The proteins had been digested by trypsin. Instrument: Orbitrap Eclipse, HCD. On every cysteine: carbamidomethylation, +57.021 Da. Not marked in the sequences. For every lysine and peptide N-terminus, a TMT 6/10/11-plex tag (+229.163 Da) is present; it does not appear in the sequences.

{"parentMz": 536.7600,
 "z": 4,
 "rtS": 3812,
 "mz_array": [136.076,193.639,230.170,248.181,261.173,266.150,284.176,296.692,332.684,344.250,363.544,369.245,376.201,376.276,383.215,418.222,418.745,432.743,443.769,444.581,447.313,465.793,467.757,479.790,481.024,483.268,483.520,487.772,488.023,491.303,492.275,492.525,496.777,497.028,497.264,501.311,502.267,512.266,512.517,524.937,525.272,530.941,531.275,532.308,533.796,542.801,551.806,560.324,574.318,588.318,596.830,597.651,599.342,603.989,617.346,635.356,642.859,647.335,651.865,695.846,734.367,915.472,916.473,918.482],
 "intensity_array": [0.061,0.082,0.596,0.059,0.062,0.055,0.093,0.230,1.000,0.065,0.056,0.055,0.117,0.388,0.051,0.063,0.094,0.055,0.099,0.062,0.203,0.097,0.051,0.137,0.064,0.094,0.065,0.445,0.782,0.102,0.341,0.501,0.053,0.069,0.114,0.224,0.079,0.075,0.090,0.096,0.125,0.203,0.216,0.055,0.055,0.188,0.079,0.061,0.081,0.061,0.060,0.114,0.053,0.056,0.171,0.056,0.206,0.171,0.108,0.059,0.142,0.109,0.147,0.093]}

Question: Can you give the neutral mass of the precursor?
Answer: It comes to 2143.011 Da, via (m/z − 1.00728) × 4.

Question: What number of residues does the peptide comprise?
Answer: Its length is 13 residues.

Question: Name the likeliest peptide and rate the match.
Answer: RYDSIES[+79.9663]LRGS[+79.9663]DK - 0.99

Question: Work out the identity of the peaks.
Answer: 332.684: b3^2, 230.170: tag ion, 376.276: y1, 617.346: y4-H3PO4, 647.335: b3-NH3, 734.367: b4-NH3, 376.201: b4^2, 497.264: b6^2, 491.303: y2, 443.769: y6-H3PO4^2, 512.517: precursor-H3PO4^4 13C, 193.639: b1^2, 512.266: precursor-H3PO4^4, 588.318: b8-H3PO4^2, 560.324: y3-H3PO4, 136.076: immonium Y, 532.308: b2-NH3, 432.743: b5^2

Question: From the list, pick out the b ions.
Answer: b1, b3, b4, b5 and b6.